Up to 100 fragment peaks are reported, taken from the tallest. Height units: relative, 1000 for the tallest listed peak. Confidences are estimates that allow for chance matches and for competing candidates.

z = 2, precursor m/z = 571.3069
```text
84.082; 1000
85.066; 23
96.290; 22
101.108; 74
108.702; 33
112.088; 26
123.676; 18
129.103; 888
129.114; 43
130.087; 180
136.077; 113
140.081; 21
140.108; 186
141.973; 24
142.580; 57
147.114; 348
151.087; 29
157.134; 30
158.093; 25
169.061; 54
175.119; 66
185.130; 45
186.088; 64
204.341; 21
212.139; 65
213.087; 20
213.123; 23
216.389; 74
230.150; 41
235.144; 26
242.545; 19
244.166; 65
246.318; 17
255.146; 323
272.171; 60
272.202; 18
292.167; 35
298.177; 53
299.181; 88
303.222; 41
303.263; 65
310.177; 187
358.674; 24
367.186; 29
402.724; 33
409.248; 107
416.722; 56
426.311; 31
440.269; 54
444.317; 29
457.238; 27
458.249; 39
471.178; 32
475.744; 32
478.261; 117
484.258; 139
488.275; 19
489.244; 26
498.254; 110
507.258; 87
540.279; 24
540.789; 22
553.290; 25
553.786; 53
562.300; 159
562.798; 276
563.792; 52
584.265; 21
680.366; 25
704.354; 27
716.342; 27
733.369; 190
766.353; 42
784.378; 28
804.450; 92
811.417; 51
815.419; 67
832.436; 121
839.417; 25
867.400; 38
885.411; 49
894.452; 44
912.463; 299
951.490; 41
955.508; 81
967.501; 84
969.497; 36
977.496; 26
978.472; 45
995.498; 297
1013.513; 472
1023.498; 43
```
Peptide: KTTMRDVYK
Confidence: confident, 99%
Chemical formula: C49H84N14O15S
Mass error: +2.7 ppm
Intensity explained: 67%
Backbone bonds with an ion: 7 of 8
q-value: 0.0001
From protein: Rab GDP dissociation inhibitor beta (GDI2, P50395)
Organism: Homo sapiens
Neutral mass: 1140.599 Da
Order not fixed by the main ion series: R5-D6
Annotated peaks:
- 84.082: imm. K-NH3
- 129.103: y1-H2O
- 1013.513: y8
- 147.114: y1
- 912.463: y7
- 995.498: b8
- 562.798: precursor-NH3++
- 733.369: b6
- 310.177: y2
- 130.087: y1-NH3
- 562.300: precursor-H2O++
- 832.436: b7
- 136.077: imm. Y
- 498.254: b8++
- 409.248: y3
- 507.258: y8++
- 967.501: a8
- 101.108: a1
- 815.419: b7-NH3
- 212.139: b2-H2O
- 416.722: b7++
- 811.417: y6
- 978.472: b8-NH3
- 894.452: y7-H2O
- 129.114: imm. R
- 230.150: b2
- 292.167: y2-H2O
- 367.186: b6++
- 716.342: b6-NH3
- 977.496: b8-H2O
- 489.244: b8-H2O++
- 112.088: imm. R-NH3
- 680.366: y5
- 358.674: b6-NH3++
- 213.123: b2-NH3

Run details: The sample derives from Homo sapiens. Sample conditions: strain: U2OS; material: cells (histone gel bands from total extract). Proteins were cut into peptides with trypsin. The measurements used Q Exactive HF as the mass spectrometer and HCD for fragmentation.